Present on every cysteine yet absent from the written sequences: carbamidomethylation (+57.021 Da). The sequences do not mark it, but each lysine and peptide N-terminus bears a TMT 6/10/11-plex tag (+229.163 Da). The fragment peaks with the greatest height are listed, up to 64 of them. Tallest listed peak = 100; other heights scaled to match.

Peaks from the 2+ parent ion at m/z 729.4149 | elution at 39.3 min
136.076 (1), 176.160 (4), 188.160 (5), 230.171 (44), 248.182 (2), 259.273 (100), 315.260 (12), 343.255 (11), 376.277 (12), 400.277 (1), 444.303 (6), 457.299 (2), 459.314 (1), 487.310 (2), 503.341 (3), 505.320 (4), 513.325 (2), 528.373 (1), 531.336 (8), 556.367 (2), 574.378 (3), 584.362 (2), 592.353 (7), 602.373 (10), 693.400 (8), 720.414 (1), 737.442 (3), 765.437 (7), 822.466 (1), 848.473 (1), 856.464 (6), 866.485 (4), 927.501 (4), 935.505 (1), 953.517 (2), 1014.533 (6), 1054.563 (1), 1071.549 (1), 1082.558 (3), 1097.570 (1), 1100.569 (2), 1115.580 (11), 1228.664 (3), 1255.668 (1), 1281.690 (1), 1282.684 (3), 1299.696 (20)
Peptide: ITSAYTSEK, 99%
Mods: only the fixed ones | Chemical formula: C59[13C]8H110N12[15N]2O21 | Calculated monoisotopic mass: 1456.8179 Da | Mass error: -1.8 ppm | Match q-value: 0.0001 | Source protein: Putative phage-related protein YobO (yobO, O34433) | Neutral mass: 1456.815 Da
Interpreted peaks:
136.076 (1) (imm. Y), 176.160 (4) (unknown), 188.160 (5) (unknown), 230.171 (44) (cleaved tag), 248.182 (2) (unknown), 259.273 (100) (unknown), 315.260 (12) (a1), 343.255 (11) (b1), 376.277 (12) (y1), 400.277 (1) (unknown), 444.303 (6) (b2), 457.299 (2) (unknown), 459.314 (1) (unknown), 487.310 (2) (y2-H2O), 503.341 (3) (a3), 505.320 (4) (y2), 513.325 (2) (b3-H2O), 528.373 (1) (unknown), 531.336 (8) (b3), 556.367 (2) (unknown), 574.378 (3) (a4), 584.362 (2) (b4-H2O), 592.353 (7) (y3), 602.373 (10) (b4), 693.400 (8) (y4), 720.414 (1) (parent-H2O++), 737.442 (3) (a5), 765.437 (7) (b5), 822.466 (1) (unknown), 848.473 (1) (b6-H2O), 856.464 (6) (y5), 866.485 (4) (b6), 927.501 (4) (y6), 935.505 (1) (b7-H2O), 953.517 (2) (b7), 1014.533 (6) (y7), 1054.563 (1) (a8), 1071.549 (1) (unknown), 1082.558 (3) (b8), 1097.570 (1) (y8-H2O), 1100.569 (2) (unknown), 1115.580 (11) (y8), 1228.664 (3) (unknown), 1255.668 (1) (unknown), 1281.690 (1) (unknown), 1282.684 (3) (unknown), 1299.696 (20) (unknown)

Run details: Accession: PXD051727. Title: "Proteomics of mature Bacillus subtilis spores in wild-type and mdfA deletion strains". Derived from Bacillus subtilis PY79. Conditions of this sample: strain: PY79; material: mature spores; extract: high pH reversed-phase peptide fraction; fraction: 4. Proteolysis was carried out with trypsin. Instrument | Orbitrap Fusion.